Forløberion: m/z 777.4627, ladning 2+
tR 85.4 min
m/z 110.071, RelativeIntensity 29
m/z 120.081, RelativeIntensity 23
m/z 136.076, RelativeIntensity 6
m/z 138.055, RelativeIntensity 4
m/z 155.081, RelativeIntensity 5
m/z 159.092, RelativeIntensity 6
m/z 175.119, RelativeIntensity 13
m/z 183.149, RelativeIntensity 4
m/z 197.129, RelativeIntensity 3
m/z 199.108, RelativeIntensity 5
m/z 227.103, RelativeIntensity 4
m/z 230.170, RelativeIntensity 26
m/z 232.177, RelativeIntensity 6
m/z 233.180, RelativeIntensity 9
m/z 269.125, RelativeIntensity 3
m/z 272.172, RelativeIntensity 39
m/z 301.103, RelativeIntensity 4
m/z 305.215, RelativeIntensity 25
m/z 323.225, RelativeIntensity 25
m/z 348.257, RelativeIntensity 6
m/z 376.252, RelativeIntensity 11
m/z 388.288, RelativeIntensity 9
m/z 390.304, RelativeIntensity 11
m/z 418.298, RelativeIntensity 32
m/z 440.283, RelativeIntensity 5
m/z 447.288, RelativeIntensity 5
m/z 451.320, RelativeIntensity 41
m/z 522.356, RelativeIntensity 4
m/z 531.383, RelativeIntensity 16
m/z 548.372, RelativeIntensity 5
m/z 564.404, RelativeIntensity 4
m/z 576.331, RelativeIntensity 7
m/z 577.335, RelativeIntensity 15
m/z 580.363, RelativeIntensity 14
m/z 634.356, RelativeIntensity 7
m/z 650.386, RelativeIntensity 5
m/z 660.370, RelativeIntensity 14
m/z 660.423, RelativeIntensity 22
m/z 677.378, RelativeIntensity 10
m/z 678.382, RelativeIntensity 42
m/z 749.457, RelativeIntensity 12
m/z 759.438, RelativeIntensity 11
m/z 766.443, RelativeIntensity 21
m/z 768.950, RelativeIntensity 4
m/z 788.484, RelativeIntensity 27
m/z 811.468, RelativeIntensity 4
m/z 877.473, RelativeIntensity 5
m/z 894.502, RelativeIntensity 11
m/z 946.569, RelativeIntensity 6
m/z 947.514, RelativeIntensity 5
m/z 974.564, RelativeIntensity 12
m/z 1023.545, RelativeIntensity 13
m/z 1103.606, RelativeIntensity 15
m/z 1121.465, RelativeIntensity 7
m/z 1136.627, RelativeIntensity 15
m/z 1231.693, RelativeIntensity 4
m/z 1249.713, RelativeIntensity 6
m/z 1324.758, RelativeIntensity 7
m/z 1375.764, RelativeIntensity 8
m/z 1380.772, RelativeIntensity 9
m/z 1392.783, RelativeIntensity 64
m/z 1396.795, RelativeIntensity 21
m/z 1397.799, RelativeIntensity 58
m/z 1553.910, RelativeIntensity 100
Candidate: [TMTpro]-LLEQWEK[TMTpro] [99%]
Elemental formula: C60[13C]14H118N12[15N]4O19 | Mass error: -0.1 ppm | Explained intensity: 41% | Cleavages seen: 6 of 6 | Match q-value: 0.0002 | Order taken from the database: none
Annotation: 159.092: W immonium | 305.215: whole tag | 390.304: a1 | 418.298: b1 | 451.320: y1 | 531.383: b2 | 580.363: y2 | 660.423: b3 | 766.443: y3 | 768.950: prec-NH3^2 | 788.484: b4 | 877.473: y4-NH3 | 894.502: y4 | 946.569: a5 | 974.564: b5 | 1023.545: y5 | 1103.606: b6 | 1136.627: y6 | 1553.910: prec

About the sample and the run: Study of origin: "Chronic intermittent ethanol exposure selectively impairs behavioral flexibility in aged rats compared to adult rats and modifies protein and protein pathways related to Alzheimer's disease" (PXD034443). The origin of the sample is Rattus norvegicus. Sample details: material: hippocampus; time: young adult (8 weeks old at start); tmt mix: ethanol gavage and water gavage rats; fraction: 8. Digested with trypsin. The mass spectrometer used for acquisition was Q Exactive HF.